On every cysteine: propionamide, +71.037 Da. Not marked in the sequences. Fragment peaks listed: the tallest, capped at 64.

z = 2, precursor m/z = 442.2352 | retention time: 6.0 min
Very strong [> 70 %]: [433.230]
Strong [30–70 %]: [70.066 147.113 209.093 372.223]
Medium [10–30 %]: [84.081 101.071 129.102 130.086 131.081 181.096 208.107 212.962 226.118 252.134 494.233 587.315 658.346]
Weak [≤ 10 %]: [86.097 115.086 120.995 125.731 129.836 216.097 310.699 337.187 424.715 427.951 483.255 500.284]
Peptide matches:
1) QPASQPQK	near certain, 99%
Chemical formula: C37H62N12O13 | Monoisotopic mass: 882.4559 Da | Error: -0.1 ppm | Bond coverage: 5 of 7 | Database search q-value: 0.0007 | Order taken from the database: Q1-P2, P6-Q7
Fragment ions:
147.11 y1
372.22 y3
500.28 y4
587.32 y5
658.35 y6
226.12 b2
129.10 y1-H2O
130.09 y1-NH3
483.26 y4-NH3
208.11 b2-H2O
209.09 b2-NH3
494.23 b5-H2O
101.07 a1
433.23 prec-H2O(2+)
216.10 internal SQ
70.07 P immonium
84.08 K-NH3 immonium

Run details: Taxonomy: Bos taurus. Experimental condition: strain: German Holstein; material: kidney cortex and medulla; medium: total mixed ration, 15% crude protein. Protease used: trypsin. The instrument was Q Exactive HF.